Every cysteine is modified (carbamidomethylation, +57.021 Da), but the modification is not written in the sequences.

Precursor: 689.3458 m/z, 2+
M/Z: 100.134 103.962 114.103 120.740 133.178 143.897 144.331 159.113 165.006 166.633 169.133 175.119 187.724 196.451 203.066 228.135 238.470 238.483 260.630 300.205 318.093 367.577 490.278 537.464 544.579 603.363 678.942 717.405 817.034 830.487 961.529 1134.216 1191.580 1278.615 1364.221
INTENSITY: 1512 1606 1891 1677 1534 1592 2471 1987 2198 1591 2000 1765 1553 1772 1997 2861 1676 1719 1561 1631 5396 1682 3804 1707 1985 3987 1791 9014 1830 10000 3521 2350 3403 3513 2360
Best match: VSDDMLNLMALR (confidence 99%)
Calculated monoisotopic mass: 1376.6792 Da | Matched intensity: 55% | Bond coverage: 8 of 11 | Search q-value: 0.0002 | From protein: Zgc:136872 (LOC115565930, A0A671WTC6) | Location: 556-567 | Organism: Sparus aurata | Measured neutral mass: 1376.677 Da | Stretches of unproven order: M9-L11
Ion assignments: 159.113 a2; 175.119 y1; 203.066 internal-SD; 228.135 internal-LN; 318.093 internal-SDD; 490.278 y4; 603.363 y5; 717.405 y6; 830.487 y7; 961.529 y8; 1191.580 y10; 1278.615 y11

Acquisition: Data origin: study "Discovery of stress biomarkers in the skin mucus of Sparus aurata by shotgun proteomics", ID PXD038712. Source organism: Sparus aurata. Recorded for this sample: material: skin mucus; treatment: hypoxia. The proteins underwent trypsin digestion. Data were collected on Q Exactive.